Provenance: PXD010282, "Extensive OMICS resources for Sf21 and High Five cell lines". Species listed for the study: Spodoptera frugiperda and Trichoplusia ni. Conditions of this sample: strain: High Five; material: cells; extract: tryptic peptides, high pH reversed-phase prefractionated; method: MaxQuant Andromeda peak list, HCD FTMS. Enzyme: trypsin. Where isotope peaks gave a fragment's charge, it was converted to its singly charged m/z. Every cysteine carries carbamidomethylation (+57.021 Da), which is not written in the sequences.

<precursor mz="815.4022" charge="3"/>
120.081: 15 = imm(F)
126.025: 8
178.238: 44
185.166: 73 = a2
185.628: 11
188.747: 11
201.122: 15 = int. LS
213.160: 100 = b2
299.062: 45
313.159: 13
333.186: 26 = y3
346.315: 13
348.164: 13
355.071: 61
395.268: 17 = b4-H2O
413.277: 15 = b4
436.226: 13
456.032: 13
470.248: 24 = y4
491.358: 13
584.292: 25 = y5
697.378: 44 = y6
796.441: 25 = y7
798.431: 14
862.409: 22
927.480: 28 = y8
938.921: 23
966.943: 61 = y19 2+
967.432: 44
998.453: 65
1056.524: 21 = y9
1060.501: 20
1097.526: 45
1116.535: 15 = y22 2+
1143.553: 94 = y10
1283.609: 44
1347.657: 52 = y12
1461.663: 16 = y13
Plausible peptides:
- VLLSVGGAGNDNGFSEMVINHASR: 0.99
Chemical formula: C103H166N32O35S
Intensity explained: 55%
Cleavages seen: 13 of 23
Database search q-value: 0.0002